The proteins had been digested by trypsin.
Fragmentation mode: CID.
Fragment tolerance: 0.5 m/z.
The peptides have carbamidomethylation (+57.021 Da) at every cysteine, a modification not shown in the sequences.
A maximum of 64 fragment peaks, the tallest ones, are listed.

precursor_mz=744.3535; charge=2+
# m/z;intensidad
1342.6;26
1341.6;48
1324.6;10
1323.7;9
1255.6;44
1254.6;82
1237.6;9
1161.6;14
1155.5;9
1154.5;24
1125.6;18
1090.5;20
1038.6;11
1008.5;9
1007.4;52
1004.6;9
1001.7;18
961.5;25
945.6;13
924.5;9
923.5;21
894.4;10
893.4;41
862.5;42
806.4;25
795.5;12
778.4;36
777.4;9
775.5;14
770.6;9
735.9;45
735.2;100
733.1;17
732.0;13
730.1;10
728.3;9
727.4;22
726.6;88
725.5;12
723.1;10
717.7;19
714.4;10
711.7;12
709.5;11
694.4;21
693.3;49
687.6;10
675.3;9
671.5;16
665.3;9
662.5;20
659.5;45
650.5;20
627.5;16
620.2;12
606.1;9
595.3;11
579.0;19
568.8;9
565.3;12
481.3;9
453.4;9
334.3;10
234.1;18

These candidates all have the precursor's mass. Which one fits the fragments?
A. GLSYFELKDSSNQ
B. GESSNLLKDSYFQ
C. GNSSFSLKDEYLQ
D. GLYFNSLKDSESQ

D: GLYFNSLKDSESQ. Matched b and y ions: 3 for A, 3 for B, 4 for C and 19 for D.

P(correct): 99%
Fragment assignments: 234.1 = y2 | 334.3 = b3 | 481.3 = b4 | 565.3 = y5 | 595.3 = b5 | 659.5 = y11 2+ | 665.3 = b6-NH3 | 671.5 = b12 2+ | 693.3 = y6 | 694.4 = y6 isotope | 735.2 = prec-H2O 2+ | 777.4 = b7-H2O | 795.5 = b7 | 806.4 = y7 | 893.4 = y8 | 894.4 = y8 isotope | 923.5 = b8 | 924.5 = b8 isotope | 1007.4 = y9 | 1008.5 = y9 isotope | 1038.6 = b9 | 1125.6 = b10 | 1154.5 = y10 | 1155.5 = y10 isotope | 1237.6 = b11-NH3 | 1254.6 = b11 | 1255.6 = b11 isotope | 1323.7 = b12-H2O | 1324.6 = b12-NH3 | 1341.6 = b12 | 1342.6 = b12 isotope